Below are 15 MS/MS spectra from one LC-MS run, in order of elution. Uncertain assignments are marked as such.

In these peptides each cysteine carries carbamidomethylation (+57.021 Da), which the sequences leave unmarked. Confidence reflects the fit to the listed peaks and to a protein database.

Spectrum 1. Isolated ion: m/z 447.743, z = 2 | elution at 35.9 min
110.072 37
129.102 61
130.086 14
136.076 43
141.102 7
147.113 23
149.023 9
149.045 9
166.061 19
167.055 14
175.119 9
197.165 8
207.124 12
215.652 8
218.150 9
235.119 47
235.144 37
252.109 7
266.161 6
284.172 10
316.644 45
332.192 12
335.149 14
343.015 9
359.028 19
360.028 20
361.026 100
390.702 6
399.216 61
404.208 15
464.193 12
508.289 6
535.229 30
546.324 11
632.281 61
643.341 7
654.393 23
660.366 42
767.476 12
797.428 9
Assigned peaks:
mz,ion
147.113,y1 +K
218.150,y2 +A
332.192,y3 +N
546.324,y5 +TL
660.366,y6 +N
797.428,y7 +H
399.216,y7^2
235.119,b2 +PH
129.102,y1-H2O
130.086,y1-NH3
643.341,y6-NH3
390.702,y7-NH3^2
207.124,a2
110.072,H immonium
Plausible peptides:
1) PHNTLNAK (confidence 99%)

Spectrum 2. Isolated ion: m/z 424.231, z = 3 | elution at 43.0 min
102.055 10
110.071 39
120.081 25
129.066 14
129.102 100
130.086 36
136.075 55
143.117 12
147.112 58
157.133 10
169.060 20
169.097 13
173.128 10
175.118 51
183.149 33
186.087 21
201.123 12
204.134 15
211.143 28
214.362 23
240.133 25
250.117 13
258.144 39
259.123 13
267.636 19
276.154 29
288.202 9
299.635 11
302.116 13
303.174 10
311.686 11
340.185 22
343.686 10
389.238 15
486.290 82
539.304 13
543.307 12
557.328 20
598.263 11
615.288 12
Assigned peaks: no ion series assigned
Plausible peptides: unassigned

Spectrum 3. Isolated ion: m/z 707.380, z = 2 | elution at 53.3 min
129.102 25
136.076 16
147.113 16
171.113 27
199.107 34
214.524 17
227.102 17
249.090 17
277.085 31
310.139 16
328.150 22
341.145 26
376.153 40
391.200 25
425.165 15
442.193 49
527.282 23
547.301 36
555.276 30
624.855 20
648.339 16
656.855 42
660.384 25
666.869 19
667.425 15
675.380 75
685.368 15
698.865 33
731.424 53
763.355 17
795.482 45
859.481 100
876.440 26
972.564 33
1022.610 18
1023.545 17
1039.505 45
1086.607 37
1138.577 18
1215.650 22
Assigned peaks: no ion series assigned
Plausible peptides: not identified

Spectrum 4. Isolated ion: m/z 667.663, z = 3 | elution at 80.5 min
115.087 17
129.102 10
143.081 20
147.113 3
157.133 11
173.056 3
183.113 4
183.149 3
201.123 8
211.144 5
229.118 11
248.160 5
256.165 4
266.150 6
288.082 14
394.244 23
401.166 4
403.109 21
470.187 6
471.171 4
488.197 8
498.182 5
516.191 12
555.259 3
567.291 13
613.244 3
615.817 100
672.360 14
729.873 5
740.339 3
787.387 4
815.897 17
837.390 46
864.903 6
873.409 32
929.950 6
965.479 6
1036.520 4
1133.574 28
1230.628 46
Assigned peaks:
mz,ion
147.113,y1 +K
248.160,y2 +T
555.259,y4 +CF
740.339,y6 +GQ
837.390,y7 +P
965.479,y8 +K
1036.520,y9 +A
1133.574,y10 +P
567.291,y10^2
1230.628,y11 +P
615.817,y11^2
672.360,y12^2 +L
729.873,y13^2 +D
787.387,y14^2 +D
815.897,y15^2 +G
873.409,y16^2 +D
929.950,y17^2 +I
143.081,b2 +AA
256.165,b3 +I
129.102,y1-H2O
864.903,y16-NH3^2
115.087,a2
173.056,int DG
183.149,int LP-CO
201.123,int ID-CO
211.144,int LP
229.118,int ID
266.150,int PPA
288.082,int DGD
394.244,int PPAK
401.166,int IDGD
403.109,int DGDD
Plausible peptides:
1) AAIDGDDLPPAKPGQCFTK (confidence 99%)

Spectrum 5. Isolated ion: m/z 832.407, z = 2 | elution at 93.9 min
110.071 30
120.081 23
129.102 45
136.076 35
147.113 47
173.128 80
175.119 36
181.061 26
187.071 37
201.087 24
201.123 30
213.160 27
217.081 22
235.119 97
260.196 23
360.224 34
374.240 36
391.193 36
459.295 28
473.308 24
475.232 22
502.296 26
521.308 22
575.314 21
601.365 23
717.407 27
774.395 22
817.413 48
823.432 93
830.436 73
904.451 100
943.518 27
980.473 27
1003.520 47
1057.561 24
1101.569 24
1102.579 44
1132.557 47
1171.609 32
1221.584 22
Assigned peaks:
mz,ion
147.113,y1 +K
260.196,y2 +L
502.296,y5 +NGA
601.365,y6 +V
830.436,y8 +ND
943.518,y9 +I
1057.561,y10 +N
1171.609,y11 +N
187.071,b2 +GE
129.102,y1-H2O
120.081,F immonium
Plausible peptides:
1) GEASFNNINDVNGALK as its M+1 isotope (confidence 99%)

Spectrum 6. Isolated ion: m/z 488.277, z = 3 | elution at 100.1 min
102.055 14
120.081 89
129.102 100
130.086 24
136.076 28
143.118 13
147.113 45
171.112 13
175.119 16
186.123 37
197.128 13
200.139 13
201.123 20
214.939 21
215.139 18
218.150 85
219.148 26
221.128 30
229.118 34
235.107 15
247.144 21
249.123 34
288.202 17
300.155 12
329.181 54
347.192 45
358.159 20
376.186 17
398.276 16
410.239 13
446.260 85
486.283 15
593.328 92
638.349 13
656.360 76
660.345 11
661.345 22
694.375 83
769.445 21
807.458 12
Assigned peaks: no ion series assigned
Plausible peptides: no reliable match

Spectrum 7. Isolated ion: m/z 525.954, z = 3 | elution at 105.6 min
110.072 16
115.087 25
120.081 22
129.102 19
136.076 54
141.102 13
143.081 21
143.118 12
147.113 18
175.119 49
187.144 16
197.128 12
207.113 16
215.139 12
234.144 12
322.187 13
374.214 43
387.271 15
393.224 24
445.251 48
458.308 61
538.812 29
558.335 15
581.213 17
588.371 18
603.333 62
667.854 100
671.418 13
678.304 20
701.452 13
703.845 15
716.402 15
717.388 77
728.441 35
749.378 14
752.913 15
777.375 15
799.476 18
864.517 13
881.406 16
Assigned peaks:
mz,ion
175.119,y1 +R
387.271,y3 +LV
458.308,y4 +A
671.418,y7 +GGV
728.441,y8 +G
799.476,y9 +A
603.333,y13^2
667.854,y14^2 +E
717.388,y15^2 +V
752.913,y16^2 +A
143.081,b2 +AA
678.304,b7
777.375,b8 +V
115.087,a2
749.378,a8
Plausible peptides:
1) AAVEEGVVAGGGVALVR with a sodium ion in place of a proton (+21.982 Da) (unlocalised) (confidence 90%)

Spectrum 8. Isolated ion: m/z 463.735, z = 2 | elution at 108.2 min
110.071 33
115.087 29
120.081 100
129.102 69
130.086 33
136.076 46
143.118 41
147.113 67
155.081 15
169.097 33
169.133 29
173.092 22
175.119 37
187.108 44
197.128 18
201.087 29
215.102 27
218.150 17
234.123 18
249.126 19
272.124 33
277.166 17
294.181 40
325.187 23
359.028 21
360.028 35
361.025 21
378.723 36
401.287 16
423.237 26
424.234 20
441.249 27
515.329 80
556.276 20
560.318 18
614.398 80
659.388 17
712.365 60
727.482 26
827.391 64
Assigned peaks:
mz,ion
147.113,y1 +K
294.181,y2 +F
441.249,y3 +F
556.276,y4 +D
712.365,y6 +GV
827.391,y7 +N[+0.9840]
215.102,b2 +VN[+0.9840]
272.124,b3 +G
129.102,y1-H2O
130.086,y1-NH3
423.237,y3-H2O
187.108,a2
120.081,F immonium
Plausible peptides:
1) VN[+0.9840]GVDFFK (confidence 99%)

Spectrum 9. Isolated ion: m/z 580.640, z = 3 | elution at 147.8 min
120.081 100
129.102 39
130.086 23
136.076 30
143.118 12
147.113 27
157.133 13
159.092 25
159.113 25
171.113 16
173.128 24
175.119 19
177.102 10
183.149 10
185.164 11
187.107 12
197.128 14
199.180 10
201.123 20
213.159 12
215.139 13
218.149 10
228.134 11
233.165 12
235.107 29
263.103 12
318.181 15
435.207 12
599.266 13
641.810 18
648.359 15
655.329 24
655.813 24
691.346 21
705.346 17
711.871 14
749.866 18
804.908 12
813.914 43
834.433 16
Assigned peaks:
mz,ion
147.113,y1 +K
218.149,y2 +A
655.329,y12^2
711.871,y13^2 +I
813.914,y15^2 +GF
171.113,b2 +IG
318.181,b3 +F
129.102,y1-H2O
130.086,y1-NH3
201.123,y2-NH3
804.908,y15-H2O^2
143.118,a2
120.081,F immonium
Plausible peptides:
1) IGFIALTDCAPLVIAK plus a calcium ion in place of two protons (+37.947 Da), site not determined (confidence 40%)
2) something else (confidence 60%)

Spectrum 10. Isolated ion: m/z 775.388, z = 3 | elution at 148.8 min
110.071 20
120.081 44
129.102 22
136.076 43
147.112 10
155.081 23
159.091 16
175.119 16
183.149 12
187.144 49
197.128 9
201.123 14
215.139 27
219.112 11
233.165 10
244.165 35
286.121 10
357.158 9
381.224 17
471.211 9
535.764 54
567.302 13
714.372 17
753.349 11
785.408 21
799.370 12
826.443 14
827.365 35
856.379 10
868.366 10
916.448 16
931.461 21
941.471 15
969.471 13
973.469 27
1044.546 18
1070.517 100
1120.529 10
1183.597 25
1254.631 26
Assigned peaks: no ion series assigned
Plausible peptides: unknown

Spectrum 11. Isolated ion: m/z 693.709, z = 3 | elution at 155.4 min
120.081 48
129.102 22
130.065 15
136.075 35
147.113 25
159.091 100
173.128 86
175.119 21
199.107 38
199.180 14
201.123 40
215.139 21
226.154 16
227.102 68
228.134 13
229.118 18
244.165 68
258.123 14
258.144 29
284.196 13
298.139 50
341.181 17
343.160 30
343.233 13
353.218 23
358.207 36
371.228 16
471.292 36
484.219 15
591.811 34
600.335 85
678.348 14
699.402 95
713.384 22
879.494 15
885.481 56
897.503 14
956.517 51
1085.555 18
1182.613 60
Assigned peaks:
mz,ion
147.113,y1 +K
244.165,y2 +P
358.207,y3 +N
471.292,y4 +I
600.335,y5 +E
699.402,y6 +V
885.481,y7 +W
956.517,y8 +A
1085.555,y9 +E
1182.613,y10 +P
591.811,y10^2
201.123,b2 +SI
258.144,b3 +G
371.228,b4 +I
713.384,b7 +LNN[+0.9840]
897.503,b9 +LA
129.102,y1-H2O
226.154,y2-H2O
341.181,y3-NH3
353.218,b4-H2O
879.494,b9-H2O
173.128,a2
343.233,a4
199.107,int PE-CO
227.102,int PE
228.134,int LN
229.118,int N[+0.9840]L
258.123,int AW
284.196,int IGI
298.139,int APE
343.160,int LNN[+0.9840]
484.219,int PEAW
159.091,W immonium
Plausible peptides:
1) SIGILNN[+0.9840]LAPEAWVEINPK (confidence 50%)
2) SIGILN[+0.9840]NLAPEAWVEINPK (confidence 45%)
Positional isomers that this scan does not fully resolve.

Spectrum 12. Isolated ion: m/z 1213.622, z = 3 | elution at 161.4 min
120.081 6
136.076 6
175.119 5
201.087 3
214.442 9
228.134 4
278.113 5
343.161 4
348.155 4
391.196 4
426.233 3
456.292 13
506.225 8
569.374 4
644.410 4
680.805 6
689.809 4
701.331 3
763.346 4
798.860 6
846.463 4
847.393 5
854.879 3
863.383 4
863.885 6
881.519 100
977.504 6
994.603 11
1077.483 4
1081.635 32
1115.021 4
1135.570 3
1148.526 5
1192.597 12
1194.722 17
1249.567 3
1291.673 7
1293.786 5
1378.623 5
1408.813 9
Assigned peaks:
mz,ion
175.119,y1 +R
847.393,b9
1077.483,b11 +TE
1148.526,b12 +A
426.233,b5-CH4SO
701.331,b8-H2O
120.081,F immonium
136.076,Y immonium
Plausible peptides:
1) LAGM[+15.9949]TGTAQTEASEFAQIYSLDVISIPTN[+0.9840]IPILR as its M+1 isotope (confidence 30%)
2) LAGM[+15.9949]TGTAQTEASEFAQ[+0.9840]IYSLDVISIPTNIPILR as its M+1 isotope (confidence 10%)
3) LAGM[+15.9949]TGTAQTEASEFAQIYSLDVISIPTNIPILR as its M+2 isotope (confidence 5%)
4) something else (confidence 55%)
Deamidation and a 13C precursor both add about 1 Da.

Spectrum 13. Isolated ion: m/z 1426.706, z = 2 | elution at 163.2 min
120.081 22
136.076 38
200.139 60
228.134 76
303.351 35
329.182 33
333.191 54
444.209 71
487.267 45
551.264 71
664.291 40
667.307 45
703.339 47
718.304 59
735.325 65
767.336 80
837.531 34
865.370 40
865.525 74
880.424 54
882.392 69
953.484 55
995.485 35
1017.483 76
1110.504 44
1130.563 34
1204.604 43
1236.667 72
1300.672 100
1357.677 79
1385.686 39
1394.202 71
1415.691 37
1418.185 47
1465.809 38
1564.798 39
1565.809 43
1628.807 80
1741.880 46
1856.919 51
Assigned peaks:
mz,ion
333.191,y2 +WK
228.134,b2 +NL
329.182,b3 +T
444.209,b4 +D
664.291,b6 +YG
735.325,b7 +A
882.392,b8 +F
995.485,b9 +L
1110.504,b10 +D
718.304,b7-NH3
865.370,b8-NH3
200.139,a2
120.081,F immonium
136.076,Y immonium
Plausible peptides:
1) NLTDYGAFLDLGGIDGLLHITDMAWK as its M+3 isotope (confidence 40%)
2) NLTDYGAFIDLGGIDGLLHITDMAWK as its M+3 isotope (confidence 40%)
3) something else (confidence 20%)
These differ only by I and L, which have the same mass.

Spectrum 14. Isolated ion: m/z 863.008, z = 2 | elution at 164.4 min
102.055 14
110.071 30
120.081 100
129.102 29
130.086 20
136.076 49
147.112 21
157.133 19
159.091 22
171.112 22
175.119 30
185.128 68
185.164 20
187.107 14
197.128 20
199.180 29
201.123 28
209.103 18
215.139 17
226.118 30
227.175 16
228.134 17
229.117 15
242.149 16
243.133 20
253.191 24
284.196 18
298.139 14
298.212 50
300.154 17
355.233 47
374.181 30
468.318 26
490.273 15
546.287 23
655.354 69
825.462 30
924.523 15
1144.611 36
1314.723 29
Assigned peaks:
mz,ion
374.181,y3 +HAF
655.354,y6 +PLA
825.462,y8 +GL
924.523,y9 +V
1144.611,y11 +GY
1314.723,y13 +GL
185.128,b2 +IA
298.212,b3 +I
468.318,b5 +IG
157.133,a2
171.112,int IG
199.180,int II-CO
209.103,int AH
227.175,int II
228.134,int GLG
284.196,int IIG
355.233,int AIIG
490.273,int PLAHA
110.071,H immonium
120.081,F immonium
136.076,Y immonium
Plausible peptides:
1) IAIIGLGYVGLPLAHAF (confidence 99%)

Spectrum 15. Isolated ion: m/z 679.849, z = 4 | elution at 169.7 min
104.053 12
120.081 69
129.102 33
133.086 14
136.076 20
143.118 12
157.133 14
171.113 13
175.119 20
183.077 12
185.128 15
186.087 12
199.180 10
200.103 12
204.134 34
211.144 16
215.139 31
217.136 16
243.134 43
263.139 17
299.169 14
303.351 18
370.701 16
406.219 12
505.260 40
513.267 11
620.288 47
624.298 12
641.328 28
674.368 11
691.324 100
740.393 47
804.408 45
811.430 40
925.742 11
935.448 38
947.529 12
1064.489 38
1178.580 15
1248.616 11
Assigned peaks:
mz,ion
204.134,y2 +GK
505.260,y5 +ATE
620.288,y6 +D
691.324,y7 +A
804.408,y8 +I
935.448,y9 +M
1064.489,y10 +E
1248.616,y12 +AL
243.134,b2 +LE
129.102,y1-H2O
624.298,b6-H2O
215.139,a2
143.118,int VA-CO
157.133,int AL-CO
171.113,int VA
185.128,int AL
186.087,int AN
200.103,int AQ
299.169,int AQV
104.053,M immonium
Plausible peptides:
1) LEAEAQVALANASAQALEMIADATEGK as its M+1 isotope (confidence 85%)
2) something else (confidence 15%)

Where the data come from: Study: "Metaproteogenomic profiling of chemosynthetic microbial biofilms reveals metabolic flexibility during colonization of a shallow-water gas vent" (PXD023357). Peptides were generated by digestion with trypsin.